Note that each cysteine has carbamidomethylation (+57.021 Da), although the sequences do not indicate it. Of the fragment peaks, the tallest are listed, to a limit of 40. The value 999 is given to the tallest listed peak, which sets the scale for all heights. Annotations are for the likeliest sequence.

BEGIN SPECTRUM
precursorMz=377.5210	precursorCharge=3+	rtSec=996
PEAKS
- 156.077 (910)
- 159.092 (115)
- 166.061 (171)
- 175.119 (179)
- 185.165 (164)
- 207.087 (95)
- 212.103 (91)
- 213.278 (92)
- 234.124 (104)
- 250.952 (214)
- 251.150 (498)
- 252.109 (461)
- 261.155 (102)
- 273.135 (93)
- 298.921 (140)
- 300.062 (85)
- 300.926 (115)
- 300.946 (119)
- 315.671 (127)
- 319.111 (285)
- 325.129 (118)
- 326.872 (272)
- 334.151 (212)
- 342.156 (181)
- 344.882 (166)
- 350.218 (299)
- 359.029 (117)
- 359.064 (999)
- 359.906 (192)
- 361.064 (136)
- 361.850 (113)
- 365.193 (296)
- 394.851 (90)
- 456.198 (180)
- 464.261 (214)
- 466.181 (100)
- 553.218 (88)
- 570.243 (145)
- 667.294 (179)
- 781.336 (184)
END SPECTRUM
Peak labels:
  156.077 y1
  350.218 b3
  365.193 internal LHN
  464.261 b4
  334.151 y5 2+
  781.336 y6
  342.156 y2
  456.198 y3
  667.294 y5
  185.165 a2
  570.243 y4
  159.092 immonium W
  553.218 y4-NH3
Best hit: VLHNPNNWH - secure
Calculated mass: 1129.5417 Da; Precursor mass error: -0.5 ppm; Explained intensity: 38%; Bond coverage: 6 of 8; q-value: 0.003

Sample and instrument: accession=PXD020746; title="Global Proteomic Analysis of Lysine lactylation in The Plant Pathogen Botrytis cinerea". Mycelia grown in YEPD, lysed in urea buffer, TCA/acetone precipitated, trypsin digested, high-pH reverse-phase fractionated, anti-lactyllysine immunoaffinity enriched; nanoLC C18 reversed-phase, Q Exactive Orbitrap data-dependent MS/MS. Recorded for this sample: organism: Botrytis cinerea; strain: B05.10; material: mycelium; genotype: wild type; medium: YEPD; extract: anti-lactyllysine enriched tryptic peptides. Proteins were subjected to digestion with trypsin. Peptides were fragmented with HCD and the spectra were recorded on Q Exactive HF.